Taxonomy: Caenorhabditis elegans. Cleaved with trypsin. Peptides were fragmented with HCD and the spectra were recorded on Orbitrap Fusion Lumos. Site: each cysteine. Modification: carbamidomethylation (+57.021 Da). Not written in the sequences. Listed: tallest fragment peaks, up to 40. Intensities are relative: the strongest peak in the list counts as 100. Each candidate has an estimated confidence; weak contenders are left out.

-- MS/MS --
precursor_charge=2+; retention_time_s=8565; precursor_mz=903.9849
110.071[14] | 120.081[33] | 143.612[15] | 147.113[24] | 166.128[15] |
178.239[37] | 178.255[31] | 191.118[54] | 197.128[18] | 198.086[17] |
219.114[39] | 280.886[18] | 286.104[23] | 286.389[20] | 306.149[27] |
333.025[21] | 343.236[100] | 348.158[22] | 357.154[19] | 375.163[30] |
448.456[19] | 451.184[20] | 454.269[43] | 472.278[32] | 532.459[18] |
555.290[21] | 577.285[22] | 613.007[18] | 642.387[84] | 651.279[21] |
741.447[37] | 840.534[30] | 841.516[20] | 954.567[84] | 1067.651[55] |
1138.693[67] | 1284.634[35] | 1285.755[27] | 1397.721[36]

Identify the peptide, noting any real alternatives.
AFSSEFAINVVGIEPVK
Match confidence: 0.99
Runners-up: nothing close

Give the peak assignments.
120.08 imm. F
147.11 y1
191.12 a2
197.13 internal PV
219.11 b2
306.15 b3
343.24 y3
348.16 internal EFA
375.16 b4-H2O
451.18 internal FSSE
454.27 y4-H2O
472.28 y4
642.39 y6
651.28 b6-H2O
741.45 y7
840.53 y8
954.57 y9
1067.65 y10
1138.69 y11
1285.76 y12